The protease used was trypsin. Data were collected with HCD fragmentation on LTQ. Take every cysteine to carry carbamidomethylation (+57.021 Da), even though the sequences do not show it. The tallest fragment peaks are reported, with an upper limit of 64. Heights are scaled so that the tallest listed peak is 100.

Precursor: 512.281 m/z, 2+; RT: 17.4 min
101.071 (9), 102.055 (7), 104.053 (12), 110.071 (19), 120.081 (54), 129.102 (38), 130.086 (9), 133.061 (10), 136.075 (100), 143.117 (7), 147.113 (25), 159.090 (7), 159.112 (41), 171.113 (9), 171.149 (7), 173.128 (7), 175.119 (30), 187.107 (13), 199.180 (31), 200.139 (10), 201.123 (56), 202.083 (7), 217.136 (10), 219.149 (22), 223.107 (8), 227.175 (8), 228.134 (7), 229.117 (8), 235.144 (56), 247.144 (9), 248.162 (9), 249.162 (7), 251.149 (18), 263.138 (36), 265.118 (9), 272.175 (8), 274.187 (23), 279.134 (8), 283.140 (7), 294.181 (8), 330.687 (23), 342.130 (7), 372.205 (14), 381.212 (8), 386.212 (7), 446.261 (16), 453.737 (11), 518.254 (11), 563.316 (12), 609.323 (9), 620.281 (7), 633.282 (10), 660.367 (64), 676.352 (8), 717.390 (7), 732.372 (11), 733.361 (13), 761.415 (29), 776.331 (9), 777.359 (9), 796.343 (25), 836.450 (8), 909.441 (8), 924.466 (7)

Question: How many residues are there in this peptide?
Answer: The peptide has 9 residues.

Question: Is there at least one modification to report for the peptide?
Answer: No.

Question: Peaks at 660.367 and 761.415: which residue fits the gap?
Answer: The residue matching the gap of 101.048 is threonine (T), residue mass 101.048.

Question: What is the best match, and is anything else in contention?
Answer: VYTPSTSLR [highly likely]

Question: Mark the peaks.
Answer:
136.075  imm Y
660.367  y6
235.144  a2
263.138  b2
175.119  y1
761.415  y7
330.687  y6^2+
372.205  y7-18^2+
563.316  y5
453.737  y8-18^2+
381.212  y7^2+

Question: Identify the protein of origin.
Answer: Uncharacterized protein (C24_LOCUS2236, A0A5S9VG21), residues 510 to 518; number of other genes with the same peptide: 6.

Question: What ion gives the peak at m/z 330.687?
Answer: Ion: y6^2+. m/z: 330.687. Corresponds to the last 6 residues (PSTSLR), charge 2+.